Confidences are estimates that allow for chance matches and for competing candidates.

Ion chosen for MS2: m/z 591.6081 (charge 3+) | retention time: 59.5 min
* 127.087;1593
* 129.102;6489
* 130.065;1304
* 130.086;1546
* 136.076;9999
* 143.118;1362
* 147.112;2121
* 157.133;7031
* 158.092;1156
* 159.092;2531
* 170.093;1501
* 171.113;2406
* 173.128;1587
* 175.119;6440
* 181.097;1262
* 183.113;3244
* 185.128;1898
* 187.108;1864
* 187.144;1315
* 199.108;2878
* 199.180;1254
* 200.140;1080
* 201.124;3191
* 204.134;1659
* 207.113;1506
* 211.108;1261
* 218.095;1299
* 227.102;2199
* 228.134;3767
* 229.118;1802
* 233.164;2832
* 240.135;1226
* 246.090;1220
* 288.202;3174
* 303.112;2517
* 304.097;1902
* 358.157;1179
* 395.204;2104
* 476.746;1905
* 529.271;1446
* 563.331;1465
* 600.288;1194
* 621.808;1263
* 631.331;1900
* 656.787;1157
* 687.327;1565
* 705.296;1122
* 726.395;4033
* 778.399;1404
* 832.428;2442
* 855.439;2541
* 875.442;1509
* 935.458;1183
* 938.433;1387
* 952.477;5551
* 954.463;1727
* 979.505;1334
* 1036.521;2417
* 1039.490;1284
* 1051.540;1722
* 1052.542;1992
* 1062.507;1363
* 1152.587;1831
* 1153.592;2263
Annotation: nothing assigned
Match: unidentified
Observed mass: 1771.802 Da

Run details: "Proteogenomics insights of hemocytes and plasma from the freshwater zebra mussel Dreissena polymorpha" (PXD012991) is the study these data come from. Biological source: Dreissena polymorpha. The proteins had been digested by trypsin. Acquired on Q Exactive.